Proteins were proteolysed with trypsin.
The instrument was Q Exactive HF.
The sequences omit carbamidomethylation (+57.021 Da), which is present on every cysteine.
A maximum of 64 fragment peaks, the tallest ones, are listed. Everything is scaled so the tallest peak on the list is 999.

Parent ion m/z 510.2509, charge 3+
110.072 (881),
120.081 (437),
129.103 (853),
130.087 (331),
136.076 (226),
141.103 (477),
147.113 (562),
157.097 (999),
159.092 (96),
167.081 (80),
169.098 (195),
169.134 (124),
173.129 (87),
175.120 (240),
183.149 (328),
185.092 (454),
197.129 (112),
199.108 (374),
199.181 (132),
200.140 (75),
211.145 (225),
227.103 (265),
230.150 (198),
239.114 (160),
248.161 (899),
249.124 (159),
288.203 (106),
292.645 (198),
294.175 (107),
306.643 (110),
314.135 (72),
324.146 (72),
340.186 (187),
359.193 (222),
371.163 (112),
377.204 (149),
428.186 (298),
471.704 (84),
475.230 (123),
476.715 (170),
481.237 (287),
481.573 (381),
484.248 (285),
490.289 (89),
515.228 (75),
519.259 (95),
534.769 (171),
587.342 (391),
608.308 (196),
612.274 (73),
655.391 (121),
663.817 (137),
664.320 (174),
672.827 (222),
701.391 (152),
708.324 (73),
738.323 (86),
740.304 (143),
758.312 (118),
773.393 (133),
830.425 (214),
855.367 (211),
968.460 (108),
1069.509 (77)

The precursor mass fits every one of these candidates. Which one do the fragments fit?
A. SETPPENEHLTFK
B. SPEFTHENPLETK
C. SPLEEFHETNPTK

Option: B; peptide: SPEFTHENPLETK.

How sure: confident, 99%
Identified fragments: 157.097 a2, 248.161 y2, 110.072 imm(H), 129.103 y1-H2O, 147.113 y1, 185.092 b2, 120.081 imm(F), 587.342 y5, 481.573 y12(3+) 13C, 199.108 internal-PE-CO, 130.087 y1-NH3, 183.149 internal-PL-CO, 481.237 y12(3+), 484.248 y8(2+), 227.103 internal-PE, 211.145 internal-PL, 359.193 y3-H2O, 672.827 y11(2+), 830.425 y7, 230.150 y2-H2O, 608.308 y10(2+), 340.186 internal-PLE, 664.320 y11-NH3(2+), 534.769 y9(2+), 239.114 internal-TH, 249.124 internal-FT, 701.391 y6, 377.204 y3, 663.817 y11-H2O(2+), 294.175 y5(2+), 490.289 y4, 471.704 b8(2+), 167.081 b2-H2O, 515.228 internal-EFTH, 314.135 b3